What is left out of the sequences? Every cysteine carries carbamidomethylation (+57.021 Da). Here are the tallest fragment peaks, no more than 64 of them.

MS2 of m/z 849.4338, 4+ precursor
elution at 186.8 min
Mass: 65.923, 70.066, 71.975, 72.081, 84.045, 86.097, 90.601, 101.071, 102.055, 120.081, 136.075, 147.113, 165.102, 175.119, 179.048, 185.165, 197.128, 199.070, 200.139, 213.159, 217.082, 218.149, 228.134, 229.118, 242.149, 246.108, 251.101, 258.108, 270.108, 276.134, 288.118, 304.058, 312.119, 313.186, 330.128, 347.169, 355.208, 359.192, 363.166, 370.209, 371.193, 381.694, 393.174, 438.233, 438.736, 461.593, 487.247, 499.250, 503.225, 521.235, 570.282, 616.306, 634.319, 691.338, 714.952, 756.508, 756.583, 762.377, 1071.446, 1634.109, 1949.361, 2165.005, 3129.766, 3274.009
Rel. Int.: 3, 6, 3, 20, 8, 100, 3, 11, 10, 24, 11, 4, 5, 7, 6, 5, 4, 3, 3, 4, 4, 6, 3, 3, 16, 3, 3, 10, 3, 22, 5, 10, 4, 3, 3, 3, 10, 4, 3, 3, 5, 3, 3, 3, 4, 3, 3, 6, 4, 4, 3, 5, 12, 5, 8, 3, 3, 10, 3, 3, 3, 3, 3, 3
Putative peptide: FQSSAIGALQEASEAYLVSLFEDTNLAAIHAK
Certainty: high
Competing matches: -
Modifications: none | Calculated monoisotopic mass: 3393.7093 Da | Bonds covered: 9 of 31 | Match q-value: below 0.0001 | Source protein: Histone H3 (CNAG_04828, J9VSI7) | Taxon: Cryptococcus neoformans | Observed mass: 3393.706 Da | Residues the ladder does not order: F1-Q2, S4-A5, L9-I29
Fragment annotation:
147.113 y1
218.149 y2
355.208 y3
276.134 b2
363.166 b3
521.235 b5
634.319 b6
691.338 b7
762.377 b8
200.139 y2-H2O
503.225 b5-H2O
616.306 b6-H2O
185.165 int(LV-CO)
199.070 int(SE-H2O)
213.159 int(LV)
217.082 int(SE)
228.134 int(NL)
242.149 int(LQ)
246.108 int(SSA)
258.108 int(QE)
270.108 int(EAS-H2O)
288.118 int(EAS)
313.186 int(ALQ)
359.192 int(SSAI)
370.209 int(GALQ)
371.193 int(LQE)
72.081 immonium V
84.045 immonium E-H2O
86.097 immonium L/I
101.071 immonium Q
102.055 immonium E
120.081 immonium F
136.075 immonium Y

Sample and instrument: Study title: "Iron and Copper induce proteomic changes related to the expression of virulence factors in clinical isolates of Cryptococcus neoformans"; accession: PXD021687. The sample was sourced from Cryptococcus neoformans VNI. The sample: strain: clinical isolate 2807 (VNI); material: cytoplasmic protein extract of yeast cells; medium: minimal medium. Proteolytic enzyme: trypsin. MS/MS acquired on Q Exactive HF.